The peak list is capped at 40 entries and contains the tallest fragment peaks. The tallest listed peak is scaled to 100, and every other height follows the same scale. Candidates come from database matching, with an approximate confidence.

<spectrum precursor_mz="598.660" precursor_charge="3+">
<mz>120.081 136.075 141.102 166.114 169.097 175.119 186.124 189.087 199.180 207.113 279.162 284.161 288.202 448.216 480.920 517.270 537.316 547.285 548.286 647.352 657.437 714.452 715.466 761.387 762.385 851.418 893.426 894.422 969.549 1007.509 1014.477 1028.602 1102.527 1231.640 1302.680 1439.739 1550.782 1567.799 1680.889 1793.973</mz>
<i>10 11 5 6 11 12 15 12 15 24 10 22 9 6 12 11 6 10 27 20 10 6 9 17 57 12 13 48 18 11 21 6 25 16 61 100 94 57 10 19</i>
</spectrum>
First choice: ILQHAFDLIGEPERR 0.99
Formula: C80H128N24O23
Theoretical neutral mass: 1792.9584 Da
Intensity explained: 50%
Bond coverage: 9 of 14
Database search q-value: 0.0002
Residues the ladder does not order: F6-D7, L8-E11, P12-E13
What each peak is: Imm-F at 120.081; y2^2+ at 166.114; y1 at 175.119; a2 at 199.180; y4^2+ at 279.162; y8 at 969.549; y10 at 1231.640; y11 at 1302.680; y12 at 1439.739; y13-NH3 at 1550.782; y13 at 1567.799; y14 at 1680.889; precursor at 1793.973

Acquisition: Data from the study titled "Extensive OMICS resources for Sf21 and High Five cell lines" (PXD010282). Organisms in this study: Spodoptera frugiperda and Trichoplusia ni. Sample details: strain: High Five; material: cells; extract: tryptic peptides, high pH reversed-phase prefractionated; method: MaxQuant Andromeda peak list, HCD FTMS. The peptides come from proteins digested with trypsin. The peak lists were processed by MaxQuant, which moves fragments of known charge to their 1+ m/z.